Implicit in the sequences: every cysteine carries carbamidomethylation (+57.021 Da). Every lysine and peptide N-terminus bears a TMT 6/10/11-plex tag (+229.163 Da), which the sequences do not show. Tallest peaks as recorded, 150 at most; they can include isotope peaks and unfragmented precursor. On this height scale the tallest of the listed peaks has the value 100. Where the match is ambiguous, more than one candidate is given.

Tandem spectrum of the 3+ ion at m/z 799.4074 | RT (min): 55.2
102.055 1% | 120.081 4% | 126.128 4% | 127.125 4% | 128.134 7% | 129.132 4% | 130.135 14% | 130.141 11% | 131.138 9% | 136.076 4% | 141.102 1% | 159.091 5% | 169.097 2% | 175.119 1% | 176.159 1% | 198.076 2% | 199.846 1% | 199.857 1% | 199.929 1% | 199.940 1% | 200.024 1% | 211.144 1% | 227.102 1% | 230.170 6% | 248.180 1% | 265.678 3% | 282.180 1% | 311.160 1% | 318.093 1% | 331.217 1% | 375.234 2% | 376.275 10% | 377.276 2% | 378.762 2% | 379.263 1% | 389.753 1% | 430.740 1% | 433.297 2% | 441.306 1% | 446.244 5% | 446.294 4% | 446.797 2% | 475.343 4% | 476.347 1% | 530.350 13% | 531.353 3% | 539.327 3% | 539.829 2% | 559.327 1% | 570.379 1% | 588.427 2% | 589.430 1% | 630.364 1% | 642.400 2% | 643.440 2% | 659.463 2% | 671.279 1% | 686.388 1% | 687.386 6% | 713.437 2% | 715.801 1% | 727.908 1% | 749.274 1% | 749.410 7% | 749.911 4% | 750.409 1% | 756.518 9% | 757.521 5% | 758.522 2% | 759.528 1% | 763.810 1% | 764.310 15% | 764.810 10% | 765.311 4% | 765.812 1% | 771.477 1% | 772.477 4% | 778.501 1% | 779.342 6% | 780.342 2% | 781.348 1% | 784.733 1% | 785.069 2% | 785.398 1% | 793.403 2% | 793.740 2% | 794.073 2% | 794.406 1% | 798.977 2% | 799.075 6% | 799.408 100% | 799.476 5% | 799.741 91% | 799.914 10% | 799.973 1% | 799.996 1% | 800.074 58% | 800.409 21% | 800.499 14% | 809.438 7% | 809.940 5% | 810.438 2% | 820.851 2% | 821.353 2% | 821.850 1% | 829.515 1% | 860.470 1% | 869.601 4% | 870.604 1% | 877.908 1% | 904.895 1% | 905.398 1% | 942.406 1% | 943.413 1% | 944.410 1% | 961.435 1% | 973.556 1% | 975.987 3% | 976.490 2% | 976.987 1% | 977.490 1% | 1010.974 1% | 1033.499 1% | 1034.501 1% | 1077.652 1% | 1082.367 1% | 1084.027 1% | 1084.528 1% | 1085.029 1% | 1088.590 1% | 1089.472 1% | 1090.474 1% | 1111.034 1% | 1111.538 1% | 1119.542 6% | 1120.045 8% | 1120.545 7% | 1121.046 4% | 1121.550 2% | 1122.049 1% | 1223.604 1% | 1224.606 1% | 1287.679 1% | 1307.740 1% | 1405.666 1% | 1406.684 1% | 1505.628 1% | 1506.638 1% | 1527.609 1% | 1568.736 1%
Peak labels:
799.408: prec+++
799.741: prec+++ isotope
130.135: tag reporter
130.141: tag reporter
376.275: y1
756.518: y5
131.138: tag reporter
128.134: tag reporter
809.438: y12++
230.170: whole tag
779.342: b5
446.244: b2
757.521: y5 isotope
809.940: y12++ isotope
136.076: Imm-Y
120.081: Imm-F
475.343: y2
129.132: tag reporter
869.601: y6
127.125: tag reporter
126.128: tag reporter
539.327: y8++
975.987: y15++
793.740: prec-H2O+++ isotope
378.762: y5++
793.403: prec-H2O+++
794.073: prec-H2O+++ 2nd isotope
810.438: y12++ 2nd isotope
758.522: y5 2nd isotope
588.427: y3
976.490: y15++ isotope
780.342: b5 isotope
377.276: y1 isotope
659.463: y4
539.829: y8++ isotope
870.604: y6 isotope
331.217: b1
794.406: prec-H2O+++ 3rd isotope
942.406: b6
282.180: internal-IPA
1033.499: y16++
476.347: y2 isotope
976.987: y15++ 2nd isotope
379.263: y5++ isotope
589.430: y3 isotope
781.348: b5 2nd isotope
943.413: b6 isotope
944.410: b6 2nd isotope
102.055: Imm-E
759.528: y5 3rd isotope
1527.609: b11
1077.652: y8
1089.472: b7
1307.740: y10
1090.474: b7 isotope
727.908: y11++
977.490: y15++ 3rd isotope
Potential peptides: {"TDMSDYFTEADIPALVK with a sodium ion in place of a proton (+21.982 Da); the site is not settled": "high, 90%"}
Taxon: Oceanidesulfovibrio marinus
Measured neutral mass: 2395.200 Da

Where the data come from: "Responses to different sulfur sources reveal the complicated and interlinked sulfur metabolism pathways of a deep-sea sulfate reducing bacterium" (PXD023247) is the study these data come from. Sample source (organism): Oceanidesulfovibrio marinus. Experimental condition: run type: fraction series; strain: CS1; material: cells. The protease used was trypsin. The instrument was Q Exactive Plus, and the fragmentation method was HCD.